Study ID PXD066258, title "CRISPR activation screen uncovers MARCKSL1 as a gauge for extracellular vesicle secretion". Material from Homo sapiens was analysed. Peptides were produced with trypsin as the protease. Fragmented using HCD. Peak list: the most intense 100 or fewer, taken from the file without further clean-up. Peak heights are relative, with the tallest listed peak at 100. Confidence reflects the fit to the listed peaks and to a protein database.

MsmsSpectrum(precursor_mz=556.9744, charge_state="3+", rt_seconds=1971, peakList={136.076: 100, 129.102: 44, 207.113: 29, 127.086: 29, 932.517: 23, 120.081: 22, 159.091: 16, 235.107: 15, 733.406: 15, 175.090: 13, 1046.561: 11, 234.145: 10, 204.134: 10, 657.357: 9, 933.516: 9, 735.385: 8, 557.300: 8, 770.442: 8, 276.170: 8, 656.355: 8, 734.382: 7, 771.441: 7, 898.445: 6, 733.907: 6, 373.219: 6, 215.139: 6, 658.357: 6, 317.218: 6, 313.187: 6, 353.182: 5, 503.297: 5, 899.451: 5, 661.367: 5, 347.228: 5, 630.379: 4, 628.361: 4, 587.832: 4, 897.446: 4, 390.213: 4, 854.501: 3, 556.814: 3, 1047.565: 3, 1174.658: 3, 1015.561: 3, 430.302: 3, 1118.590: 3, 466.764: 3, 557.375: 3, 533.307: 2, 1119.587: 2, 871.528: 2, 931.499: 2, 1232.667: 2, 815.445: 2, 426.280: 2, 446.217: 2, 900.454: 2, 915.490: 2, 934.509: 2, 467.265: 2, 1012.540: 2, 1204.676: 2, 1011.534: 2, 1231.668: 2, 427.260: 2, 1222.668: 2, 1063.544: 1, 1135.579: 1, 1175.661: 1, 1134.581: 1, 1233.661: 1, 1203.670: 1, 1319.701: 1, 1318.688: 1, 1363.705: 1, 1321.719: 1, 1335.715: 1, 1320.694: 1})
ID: YALFKNPQNYLLGK (near certain)
Elemental formula: C80H121N19O20
Calculated mass: 1667.9035 Da
Mass error: -1.3 ppm
Explained intensity: 55%
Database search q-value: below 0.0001
From protein: Ras-associated and pleckstrin homology domains-containing protein 1 (RAPH1, Q70E73)
Location: 357-370
Taxon: Homo sapiens
Observed mass: 1667.901 Da
Order not shown by the fragments: Y1-A2, P7-Y10, G13-K14
Annotation: immonium F = 120.081, y1-H2O = 129.102, immonium Y = 136.076, y2 = 204.134, a2 = 207.113, b2 = 235.107, int. FK = 276.170, y3 = 317.218, int. FKN = 390.213, y4 = 430.302, y8^2 = 466.764, y8^2 13C = 467.265, int. LFKN = 503.297, y10^2 = 587.832, y11^2 = 661.367, y8-NH3 = 915.490, y8 = 932.517, y8 13C = 933.516, y9 = 1046.561, y9 13C = 1047.565, y10 = 1174.658, y10 13C = 1175.661, y11 = 1321.719